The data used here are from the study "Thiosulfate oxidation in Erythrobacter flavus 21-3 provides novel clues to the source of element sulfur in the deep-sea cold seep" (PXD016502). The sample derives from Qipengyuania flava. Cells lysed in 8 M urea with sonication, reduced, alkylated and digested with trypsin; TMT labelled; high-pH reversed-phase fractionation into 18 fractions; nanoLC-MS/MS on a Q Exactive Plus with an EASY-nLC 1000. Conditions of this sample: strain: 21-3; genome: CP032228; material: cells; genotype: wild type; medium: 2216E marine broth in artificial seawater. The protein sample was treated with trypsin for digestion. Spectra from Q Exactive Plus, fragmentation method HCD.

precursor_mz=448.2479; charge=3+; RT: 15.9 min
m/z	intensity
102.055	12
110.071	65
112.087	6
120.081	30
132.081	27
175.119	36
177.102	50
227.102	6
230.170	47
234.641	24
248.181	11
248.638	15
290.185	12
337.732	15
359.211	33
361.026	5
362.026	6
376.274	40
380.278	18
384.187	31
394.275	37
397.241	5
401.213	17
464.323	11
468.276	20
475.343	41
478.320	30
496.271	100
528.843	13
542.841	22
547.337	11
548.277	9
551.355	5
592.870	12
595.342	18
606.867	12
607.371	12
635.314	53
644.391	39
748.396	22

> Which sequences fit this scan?
(tmt)-EHVISFPER
Conf.: confident

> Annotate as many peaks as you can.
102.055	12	imm. E
110.071	65	imm. H
112.087	6	imm. R-NH3
120.081	30	imm. F
132.081	27	?
175.119	36	y1
177.102	50	?
227.102	6	internal-PE
230.170	47	tag ion
234.641	24	?
248.181	11	?
248.638	15	b2++
290.185	12	?
337.732	15	?
359.211	33	b1
361.026	5	?
362.026	6	?
376.274	40	?
380.278	18	?
384.187	31	y3-NH3
394.275	37	?
397.241	5	?
401.213	17	y3
464.323	11	?
468.276	20	a2
475.343	41	?
478.320	30	?
496.271	100	b2
528.843	13	?
542.841	22	?
547.337	11	?
548.277	9	y4
551.355	5	?
592.870	12	?
595.342	18	b3
606.867	12	?
607.371	12	?
635.314	53	y5
644.391	39	?
748.396	22	y6

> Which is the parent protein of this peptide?
Peptidase S8/S53 domain-containing protein (D0Y83_03370, A0A5P6NB60), residues 206 to 214.

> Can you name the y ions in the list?
y1, y3, y4, y5 and y6.

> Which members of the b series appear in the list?
b1, b2 and b3.

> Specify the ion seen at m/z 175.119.
The m/z 175.119 peak is y1, meaning the last residue (R), charge 1+.